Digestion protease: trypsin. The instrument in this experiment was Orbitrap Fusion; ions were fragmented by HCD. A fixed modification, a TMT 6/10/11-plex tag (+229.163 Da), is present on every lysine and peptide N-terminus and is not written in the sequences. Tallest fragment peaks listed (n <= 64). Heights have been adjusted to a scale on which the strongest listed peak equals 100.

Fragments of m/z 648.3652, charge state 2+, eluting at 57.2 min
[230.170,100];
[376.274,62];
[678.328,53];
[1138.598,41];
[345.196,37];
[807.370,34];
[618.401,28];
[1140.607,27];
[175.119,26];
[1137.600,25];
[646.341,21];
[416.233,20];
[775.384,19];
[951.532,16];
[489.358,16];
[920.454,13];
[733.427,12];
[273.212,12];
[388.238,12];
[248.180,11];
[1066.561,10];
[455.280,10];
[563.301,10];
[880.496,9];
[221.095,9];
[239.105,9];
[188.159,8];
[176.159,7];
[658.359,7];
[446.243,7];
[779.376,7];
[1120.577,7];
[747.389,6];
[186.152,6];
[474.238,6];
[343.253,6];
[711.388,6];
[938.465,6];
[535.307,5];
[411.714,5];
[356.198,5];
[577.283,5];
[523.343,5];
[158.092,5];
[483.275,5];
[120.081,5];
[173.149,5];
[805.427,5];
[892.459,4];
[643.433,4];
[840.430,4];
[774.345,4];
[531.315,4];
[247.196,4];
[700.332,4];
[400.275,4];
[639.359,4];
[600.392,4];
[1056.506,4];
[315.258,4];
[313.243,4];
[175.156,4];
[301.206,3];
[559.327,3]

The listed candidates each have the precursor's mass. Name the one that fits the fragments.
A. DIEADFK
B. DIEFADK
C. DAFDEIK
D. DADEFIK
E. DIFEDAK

C; DAFDEIK. Looking at matched b and y ions, we get 6 for A, 5 for B, 12 for C, 8 for D and 4 for E.

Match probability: 99%
Identified fragments: 120.081 immonium F; 230.170 cleaved tag; 345.196 b1; 376.274 y1; 388.238 a2; 416.233 b2; 489.358 y2; 535.307 a3; 563.301 b3; 600.392 y3-H2O; 618.401 y3; 639.359 precursor-H2O++; 678.328 b4; 733.427 y4; 779.376 a5; 807.370 b5; 880.496 y5; 892.459 a6; 920.454 b6; 951.532 y6